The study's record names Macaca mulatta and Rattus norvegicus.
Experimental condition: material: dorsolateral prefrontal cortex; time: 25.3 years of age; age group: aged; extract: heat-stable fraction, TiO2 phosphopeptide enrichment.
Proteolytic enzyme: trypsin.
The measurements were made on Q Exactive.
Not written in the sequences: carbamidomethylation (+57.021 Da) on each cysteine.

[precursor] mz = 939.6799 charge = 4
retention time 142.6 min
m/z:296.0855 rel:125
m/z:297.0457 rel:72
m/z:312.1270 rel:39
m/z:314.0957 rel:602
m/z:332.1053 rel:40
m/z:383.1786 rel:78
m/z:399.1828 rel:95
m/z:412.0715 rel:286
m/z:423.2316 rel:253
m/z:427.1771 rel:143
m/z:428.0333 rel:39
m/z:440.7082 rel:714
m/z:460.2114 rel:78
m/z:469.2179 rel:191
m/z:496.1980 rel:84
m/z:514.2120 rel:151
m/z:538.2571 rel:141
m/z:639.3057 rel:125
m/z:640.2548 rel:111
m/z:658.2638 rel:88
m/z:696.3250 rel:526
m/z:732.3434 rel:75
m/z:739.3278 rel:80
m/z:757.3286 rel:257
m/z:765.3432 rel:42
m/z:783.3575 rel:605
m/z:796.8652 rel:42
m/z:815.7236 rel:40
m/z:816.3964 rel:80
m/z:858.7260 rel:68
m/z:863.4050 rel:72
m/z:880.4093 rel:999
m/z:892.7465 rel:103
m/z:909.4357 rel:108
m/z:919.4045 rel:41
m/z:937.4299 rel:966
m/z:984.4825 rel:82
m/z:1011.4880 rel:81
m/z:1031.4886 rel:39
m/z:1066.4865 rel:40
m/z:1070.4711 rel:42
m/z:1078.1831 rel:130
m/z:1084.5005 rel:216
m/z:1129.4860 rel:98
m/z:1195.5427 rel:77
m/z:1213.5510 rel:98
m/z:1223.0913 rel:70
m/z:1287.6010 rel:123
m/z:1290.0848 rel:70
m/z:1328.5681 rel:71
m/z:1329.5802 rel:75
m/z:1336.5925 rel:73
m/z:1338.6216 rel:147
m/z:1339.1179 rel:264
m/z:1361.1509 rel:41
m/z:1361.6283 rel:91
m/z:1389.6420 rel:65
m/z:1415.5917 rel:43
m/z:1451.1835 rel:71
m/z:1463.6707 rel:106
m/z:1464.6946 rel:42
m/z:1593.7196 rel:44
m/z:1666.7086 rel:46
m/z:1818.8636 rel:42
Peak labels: 297.0457 b2; 312.1270 internal-SHS; 314.0957 b3-H3PO4; 332.1053 internal-SDE; 383.1786 y7-H2O^2; 412.0715 b3; 423.2316 y3; 427.1771 b4-H3PO4; 440.7082 y8^2; 460.2114 y9-H2O^2; 469.2179 y9^2; 514.2120 b5-H3PO4; 538.2571 y4; 639.3057 y5; 658.2638 b7-H3PO4; 696.3250 y6; 757.3286 b8-H3PO4; 765.3432 y7-H2O; 783.3575 y7; 880.4093 y8; 892.7465 y25^3; 937.4299 y9; 1066.4865 y10-H2O; 1070.4711 y19^2; 1084.5005 y10; 1195.5427 y11-H2O; 1213.5510 y11; 1223.0913 b24-H3PO4^2; 1287.6010 b25-H3PO4^2; 1290.0848 y24^2; 1328.5681 y12; 1329.5802 y12 isotope; 1336.5925 b25^2; 1338.6216 y25^2; 1339.1179 y25^2 isotope; 1389.6420 b27-H3PO4^2; 1415.5917 y13; 1451.1835 y27^2
Best candidate: S[Phospho]EDLSSGVPKPPAASILHSHSYSDEFGPSGTDFTR
Reliability: 90%
Lower-ranked matches: SEDLS[Phospho]SGVPKPPAASILHSHSYSDEFGPSGTDFTR (confidence 5%)
Positional isomers that this scan does not fully resolve.
Modified residues: phosphorylation on S1
Chemical formula: C160H240N43O60P
Precursor mass error: +3.1 ppm
Intensity explained: 81%
Bonds covered: 17 of 34
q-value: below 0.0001
Protein match: Ras GTPase-activating protein SynGAP (SYNGAP1, I2CYX4)
Protein's organism: Macaca mulatta
Order not shown by the fragments: S1-E2, L4-V8, P9-K10, P12-I16, L17-Y22, F33-R35